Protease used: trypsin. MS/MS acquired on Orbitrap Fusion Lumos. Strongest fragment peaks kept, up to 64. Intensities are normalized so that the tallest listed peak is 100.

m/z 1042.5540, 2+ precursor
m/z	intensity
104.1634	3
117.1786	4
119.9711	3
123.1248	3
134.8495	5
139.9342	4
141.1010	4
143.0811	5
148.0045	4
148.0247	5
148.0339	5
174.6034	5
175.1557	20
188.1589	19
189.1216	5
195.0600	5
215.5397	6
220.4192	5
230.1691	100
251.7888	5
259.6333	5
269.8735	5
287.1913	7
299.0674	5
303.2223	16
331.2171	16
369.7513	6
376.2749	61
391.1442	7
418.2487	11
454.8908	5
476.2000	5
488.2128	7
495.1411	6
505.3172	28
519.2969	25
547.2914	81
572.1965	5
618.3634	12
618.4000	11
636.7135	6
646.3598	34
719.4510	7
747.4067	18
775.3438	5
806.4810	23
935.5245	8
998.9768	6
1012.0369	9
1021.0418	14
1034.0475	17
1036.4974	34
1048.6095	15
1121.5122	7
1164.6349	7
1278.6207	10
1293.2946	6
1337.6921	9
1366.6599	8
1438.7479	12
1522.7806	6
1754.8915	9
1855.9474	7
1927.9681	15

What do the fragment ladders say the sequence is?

The precursor appears at m/z 1042.5540 with charge 2+; its neutral mass is 2083.093 Da.

y-ion ladder, read starting at the C-terminus, from H2O plus a proton (19.018):
y1 376.2749: +357.2571 = K(+229.16)
y2 505.3172: +129.0423 = E
y3 618.4000: +113.0828 = L/I
y4 719.4510: +101.0510 = T
y5 806.4810: +87.0300 = S
y6 935.5245: +129.0435 = E
y7 1048.6095: +113.0850 = L/I
y ion 1337.6921: +289.0826 = a mass that would fit C(+57.02) + E
y ion 1438.7479: +101.0558 = T
Gap from the last y ion to MH+: 645.35 = an unresolved gap

b ladder as read from the N-terminus, with a proton (1.007) as the base:
b1 331.2171: +330.2098 = T with the terminal +229.16
b2 418.2487: +87.0316 = S
b3 547.2914: +129.0427 = a mass that would fit E
b4 646.3598: +99.0684 = V
b5 747.4067: +101.0469 = T
b ion 1036.4974: +289.0907 = a mass that would fit C(+57.02) + E
b ion 1278.6207: +242.1233 = a mass that would fit E + L/I

These steps get as far as (+229.16)-TS<129.0427>VT<289.0907>LESTLEK(+229.16), leaving the gaps open. Each L may be isoleucine.

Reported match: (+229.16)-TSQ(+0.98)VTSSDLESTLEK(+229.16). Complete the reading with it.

Q(+0.98) weighs 129.043, for the gap of 129.0427.
SSD weighs 289.091, for the gap of 289.0907.
The whole peptide comes to 2083.094 Da, against 2083.093 measured.

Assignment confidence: very high, 99%
Annotation:
mz,ion
376.2749,y1
505.3172,y2
618.4000,y3
719.4510,y4
806.4810,y5
935.5245,y6
1048.6095,y7
1337.6921,y10
1438.7479,y11
331.2171,b1
418.2487,b2
547.2914,b3
646.3598,b4
747.4067,b5
1036.4974,b8
1278.6207,b10
303.2223,a1
519.2969,a3
618.3634,a4
1034.0475,parent-NH3++
391.1442,internal TSSD
230.1691,intact tag